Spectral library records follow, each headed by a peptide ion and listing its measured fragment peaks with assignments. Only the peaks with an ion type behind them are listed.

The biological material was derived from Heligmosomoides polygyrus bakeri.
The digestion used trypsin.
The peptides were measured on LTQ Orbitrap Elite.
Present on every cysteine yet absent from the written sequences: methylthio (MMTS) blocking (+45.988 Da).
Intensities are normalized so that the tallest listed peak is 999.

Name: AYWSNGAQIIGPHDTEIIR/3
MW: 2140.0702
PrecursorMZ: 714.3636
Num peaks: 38
136.075 266 Imm-Y
159.091 999 Imm-W
175.119 63 y(1)
207.112 550 a(2)
235.108 180 b(2)
246.124 34 int WS-CO
259.104 26 int SNG
274.118 67 int WS
288.203 20 y(2)
322.155 43 int YW-CO
330.141 32 int SNGA
350.150 47 int YW
401.287 25 y(3)
421.187 69 b(3)
490.762 62 y(8)^2
508.220 34 b(4)
519.273 202 y(9)^2
575.816 147 y(10)^2
632.358 120 y(11)^2
636.335 46 y(17)^3
687.874 72 y(12)-NH3^2
696.387 119 y(12)^2
731.905 97 y(13)^2
746.407 34 y(6)
760.416 279 y(14)^2
808.926 48 y(15)-NH3^2
817.438 310 y(15)^2
852.442 137 y(16)-NH3^2
860.953 649 y(16)^2
866.439 32 y(7)-NH3
883.466 21 y(7)
945.481 98 y(17)-NH3^2
953.992 307 y(17)^2
980.517 142 y(8)
1037.537 431 y(9)
1150.621 220 y(10)
1263.707 76 y(11)
1391.768 32 y(12)
Reliability: near certain, 99%

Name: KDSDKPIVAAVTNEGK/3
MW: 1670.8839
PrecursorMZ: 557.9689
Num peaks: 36
129.101 426 y(1)-H2O
147.112 91 y(1)
183.149 219 int PI-CO
204.134 203 y(2)
211.144 103 int PI
242.150 53 int VAA
315.166 53 y(3)-H2O
324.172 53 y(6)^2
327.658 49 b(6)-NH3^2
331.161 45 b(3)
333.176 82 y(3)
336.172 140 b(6)^2
384.201 78 b(7)-NH3^2
392.714 323 b(7)^2
433.735 79 b(8)-NH3^2
442.248 309 b(8)^2
477.767 174 b(9)^2
504.776 50 b(10)-NH3^2
513.283 225 b(10)^2
548.268 567 y(5)
552.293 433 precursor-NH3^3
556.270 596 b(5)-H2O
562.819 76 b(11)^2
574.284 258 b(5)
647.337 452 y(6)
714.889 109 y(14)^2
718.374 660 y(7)
763.397 54 b(15)^2
772.401 380 y(15)^2
784.421 174 b(7)
789.410 999 y(8)
883.490 85 b(8)
888.480 430 y(9)
1001.565 59 y(10)
1025.568 55 b(10)
1098.614 152 y(11)
Reliability: near certain, 99%